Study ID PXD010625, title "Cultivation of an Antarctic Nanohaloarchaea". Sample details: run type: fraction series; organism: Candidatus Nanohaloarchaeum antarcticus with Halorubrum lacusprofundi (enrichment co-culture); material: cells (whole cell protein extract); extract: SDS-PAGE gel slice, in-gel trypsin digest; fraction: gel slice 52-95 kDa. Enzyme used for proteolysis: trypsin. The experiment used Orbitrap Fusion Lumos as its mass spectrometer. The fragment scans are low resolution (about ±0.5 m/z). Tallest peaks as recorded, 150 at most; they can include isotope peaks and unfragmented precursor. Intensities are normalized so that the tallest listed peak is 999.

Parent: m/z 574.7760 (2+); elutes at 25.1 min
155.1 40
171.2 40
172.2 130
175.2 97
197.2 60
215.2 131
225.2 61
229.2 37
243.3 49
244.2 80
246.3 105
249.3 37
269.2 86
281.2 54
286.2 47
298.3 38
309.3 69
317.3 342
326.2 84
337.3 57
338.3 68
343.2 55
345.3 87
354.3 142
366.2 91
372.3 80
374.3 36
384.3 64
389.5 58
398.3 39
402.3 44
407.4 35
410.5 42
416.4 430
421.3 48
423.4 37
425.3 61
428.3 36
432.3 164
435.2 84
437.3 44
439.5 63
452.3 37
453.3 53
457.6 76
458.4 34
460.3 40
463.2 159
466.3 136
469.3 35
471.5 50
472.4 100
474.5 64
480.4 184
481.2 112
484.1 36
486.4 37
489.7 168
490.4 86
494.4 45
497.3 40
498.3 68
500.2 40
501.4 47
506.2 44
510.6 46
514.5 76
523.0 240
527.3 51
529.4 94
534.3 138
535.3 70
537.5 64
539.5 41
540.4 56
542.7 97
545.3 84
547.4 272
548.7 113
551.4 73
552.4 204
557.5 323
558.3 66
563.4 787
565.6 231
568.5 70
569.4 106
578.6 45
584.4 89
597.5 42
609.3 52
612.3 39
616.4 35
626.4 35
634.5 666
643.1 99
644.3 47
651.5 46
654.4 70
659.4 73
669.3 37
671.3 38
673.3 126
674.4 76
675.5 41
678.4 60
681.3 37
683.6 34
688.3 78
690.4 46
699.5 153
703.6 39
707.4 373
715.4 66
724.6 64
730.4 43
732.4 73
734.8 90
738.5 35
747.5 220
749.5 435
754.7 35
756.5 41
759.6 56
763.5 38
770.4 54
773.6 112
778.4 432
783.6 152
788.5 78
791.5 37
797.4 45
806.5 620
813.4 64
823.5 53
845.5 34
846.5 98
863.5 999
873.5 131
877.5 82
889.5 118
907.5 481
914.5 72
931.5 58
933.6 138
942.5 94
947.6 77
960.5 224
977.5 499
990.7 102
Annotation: b2-NH3 at 155.1, b2 at 172.2, y1 at 175.2, y2-NH3 at 229.2, y2 at 246.3, b3-NH3 at 269.2, b3 at 286.2, y3 at 317.3, b4-NH3 at 326.2, b4 at 343.2, y4 at 416.4, y9 2+ at 432.3, b6-H2O at 497.3, y5-H2O at 545.3, y5 at 563.4, y6 at 634.5, b8-H2O at 715.4, y7-NH3 at 732.4, y7 at 749.5, y8-H2O at 788.5, y8 at 806.5, y9-H2O at 845.5, y9 at 863.5, y10 at 977.5
Peptide: GNNGGDAFVAAR
Reliability: 0.99
Modifications: none | Theoretical neutral mass: 1147.5370 Da | Mass error: +0.4 ppm | Share of listed intensity explained: 35% | Measured neutral mass: 1147.537 Da | Order not shown by the fragments: G1-N2